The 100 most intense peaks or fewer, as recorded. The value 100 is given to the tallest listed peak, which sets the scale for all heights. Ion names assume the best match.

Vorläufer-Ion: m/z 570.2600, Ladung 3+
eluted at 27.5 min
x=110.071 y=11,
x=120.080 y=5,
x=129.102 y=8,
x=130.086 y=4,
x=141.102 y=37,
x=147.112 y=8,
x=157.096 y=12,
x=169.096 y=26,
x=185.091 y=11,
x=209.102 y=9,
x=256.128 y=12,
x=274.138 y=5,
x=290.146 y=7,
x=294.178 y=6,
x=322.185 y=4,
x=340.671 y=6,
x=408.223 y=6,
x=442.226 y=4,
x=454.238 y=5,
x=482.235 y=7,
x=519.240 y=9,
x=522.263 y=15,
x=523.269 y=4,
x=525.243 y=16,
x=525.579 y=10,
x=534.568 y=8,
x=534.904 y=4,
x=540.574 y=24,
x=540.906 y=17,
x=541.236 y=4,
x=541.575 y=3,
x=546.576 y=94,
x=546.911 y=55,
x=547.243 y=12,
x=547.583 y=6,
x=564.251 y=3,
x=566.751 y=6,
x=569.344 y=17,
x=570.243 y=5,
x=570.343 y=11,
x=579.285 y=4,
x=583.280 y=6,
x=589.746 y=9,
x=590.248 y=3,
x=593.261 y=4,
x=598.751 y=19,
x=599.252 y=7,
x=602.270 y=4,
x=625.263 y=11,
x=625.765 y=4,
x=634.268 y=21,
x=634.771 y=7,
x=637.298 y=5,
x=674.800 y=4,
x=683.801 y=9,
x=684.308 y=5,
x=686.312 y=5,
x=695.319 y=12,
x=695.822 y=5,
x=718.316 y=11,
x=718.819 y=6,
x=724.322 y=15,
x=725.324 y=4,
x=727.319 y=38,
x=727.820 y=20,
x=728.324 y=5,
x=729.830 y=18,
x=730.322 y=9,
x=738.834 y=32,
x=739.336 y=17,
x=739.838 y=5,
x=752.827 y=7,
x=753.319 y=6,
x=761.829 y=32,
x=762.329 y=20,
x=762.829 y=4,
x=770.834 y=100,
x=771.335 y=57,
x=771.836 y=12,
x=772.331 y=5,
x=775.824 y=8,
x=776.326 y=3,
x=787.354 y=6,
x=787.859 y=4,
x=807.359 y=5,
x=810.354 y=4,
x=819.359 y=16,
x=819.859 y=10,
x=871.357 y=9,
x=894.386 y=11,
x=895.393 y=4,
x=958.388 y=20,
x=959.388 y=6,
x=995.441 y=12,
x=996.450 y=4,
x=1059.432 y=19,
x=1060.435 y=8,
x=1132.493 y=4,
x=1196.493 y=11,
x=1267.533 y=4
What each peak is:
- 147.112: y1
- 294.178: y2
- 408.223: y4
- 522.263: y5
- 724.322: y7
- 871.357: y8
- 958.388: y9
- 1059.432: y10
- 1196.493: y11
- 598.751: y11²⁺
- 1267.533: y12
- 634.268: y12²⁺
- 683.801: y13²⁺
- 727.319: y14²⁺
- 770.834: y15²⁺
- 819.359: y16²⁺
- 546.576: y16³⁺
- 169.096: b2
- 256.128: b3
- 442.226: b5
- 129.102: y1-H2O
- 130.086: y1-NH3
- 807.359: y8-CH4SO
- 894.386: y9-CH4SO
- 995.441: y10-CH4SO
- 1132.493: y11-CH4SO
- 566.751: y11-CH4SO²⁺
- 589.746: y11-H2O²⁺
- 602.270: y12-CH4SO²⁺
- 625.263: y12-H2O²⁺
- 674.800: y13-H2O²⁺
- 695.319: y14-CH4SO²⁺
- 718.316: y14-H2O²⁺
- 738.834: y15-CH4SO²⁺
- 761.829: y15-H2O²⁺
- 810.354: y16-H2O²⁺
- 141.102: a2
- 564.251: prec-H2O³⁺
- 157.096: int(PS-CO)
- 185.091: int(PS)
- 209.102: int(AH)
- 274.138: int(SSV)
- 579.285: int(PSSVAH)
- 110.071: Imm-H
- 120.080: Imm-F
- 523.269: y5 iso1
- 546.911: y16³⁺ iso1
- 547.243: y16³⁺ iso2
- 547.583: y16³⁺ iso3
- 590.248: y11-H2O²⁺ iso1
- 599.252: y11²⁺ iso1
- 625.765: y12-H2O²⁺ iso1
- 634.771: y12²⁺ iso1
- 684.308: y13²⁺ iso1
- 695.822: y14-CH4SO²⁺ iso1
- 718.819: y14-H2O²⁺ iso1
- 725.324: y7 iso1
- 727.820: y14²⁺ iso1
- 728.324: y14²⁺ iso2
- 739.336: y15-CH4SO²⁺ iso1
- 739.838: y15-CH4SO²⁺ iso2
- 762.329: y15-H2O²⁺ iso1
- 762.829: y15-H2O²⁺ iso2
- 771.335: y15²⁺ iso1
- 771.836: y15²⁺ iso2
- 819.859: y16²⁺ iso1
- 895.393: y9-CH4SO iso1
- 959.388: y9 iso1
- 996.450: y10-CH4SO iso1
- 1060.435: y10 iso1
Interpretation: APSSVAHTSM(+15.99)SDNGGFK, 0.90
Molecular formula: C70H109N21O27S | Calculated monoisotopic mass: 1707.7522 Da | Precursor error: +3.5 ppm | Share of listed intensity explained: 81% | Protein: U5 small nuclear ribonucleoprotein TSSC4 (TSSC4, Q9Y5U2) | Location: 107-123 | Precursor neutral mass: 1707.758 Da | Order not fixed by the main ion series: S11-D12

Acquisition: Derived from Homo sapiens. Cleaved with trypsin. The fragments were produced by HCD.